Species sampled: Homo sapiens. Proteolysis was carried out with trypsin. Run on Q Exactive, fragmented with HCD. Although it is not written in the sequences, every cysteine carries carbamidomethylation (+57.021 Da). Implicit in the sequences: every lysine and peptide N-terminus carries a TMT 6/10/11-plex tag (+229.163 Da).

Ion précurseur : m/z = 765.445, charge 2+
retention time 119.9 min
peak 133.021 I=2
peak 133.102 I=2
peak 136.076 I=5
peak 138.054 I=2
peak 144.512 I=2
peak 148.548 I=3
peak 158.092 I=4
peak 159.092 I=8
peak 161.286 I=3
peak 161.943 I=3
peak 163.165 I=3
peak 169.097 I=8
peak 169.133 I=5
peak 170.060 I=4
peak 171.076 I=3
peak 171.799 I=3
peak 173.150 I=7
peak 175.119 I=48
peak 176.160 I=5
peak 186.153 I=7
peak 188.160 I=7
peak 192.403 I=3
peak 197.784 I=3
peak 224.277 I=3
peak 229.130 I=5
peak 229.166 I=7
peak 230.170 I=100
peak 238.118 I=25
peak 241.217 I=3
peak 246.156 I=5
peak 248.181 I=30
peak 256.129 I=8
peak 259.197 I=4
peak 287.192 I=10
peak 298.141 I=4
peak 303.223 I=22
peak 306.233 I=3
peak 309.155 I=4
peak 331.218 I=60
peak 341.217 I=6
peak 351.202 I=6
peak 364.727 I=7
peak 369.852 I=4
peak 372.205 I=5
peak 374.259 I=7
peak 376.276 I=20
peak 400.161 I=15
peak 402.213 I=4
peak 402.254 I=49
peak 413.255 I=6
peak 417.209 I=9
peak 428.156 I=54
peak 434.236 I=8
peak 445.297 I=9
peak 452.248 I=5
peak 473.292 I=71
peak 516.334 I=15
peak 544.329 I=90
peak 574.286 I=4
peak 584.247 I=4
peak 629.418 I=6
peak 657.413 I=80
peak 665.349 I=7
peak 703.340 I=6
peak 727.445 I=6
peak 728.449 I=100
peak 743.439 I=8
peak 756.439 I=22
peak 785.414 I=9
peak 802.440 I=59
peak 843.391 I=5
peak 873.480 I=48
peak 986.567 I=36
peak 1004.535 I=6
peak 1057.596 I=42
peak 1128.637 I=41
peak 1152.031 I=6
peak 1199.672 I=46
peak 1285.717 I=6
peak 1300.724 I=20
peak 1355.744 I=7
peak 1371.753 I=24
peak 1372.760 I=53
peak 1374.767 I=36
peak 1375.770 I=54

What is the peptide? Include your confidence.
TAAALAPASLTSAR - near certain

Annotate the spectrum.
158.092	y1-NH3
169.097	int. AP
175.119	y1
229.130	y2-NH3
230.170	tag ion
238.118	int. PAS-H2O
246.156	y2
256.129	int. PAS
303.223	a1
331.218	b1
374.259	a2
402.254	b2
417.209	y4-NH3
434.236	y4
445.297	a3
473.292	b3
516.334	a4
544.329	b4
629.418	a5
657.413	b5
728.449	b6
756.439	p-H2O^2
785.414	y8-NH3
802.440	y8
873.480	y9
986.567	y10
1057.596	y11
1128.637	y12
1199.672	y13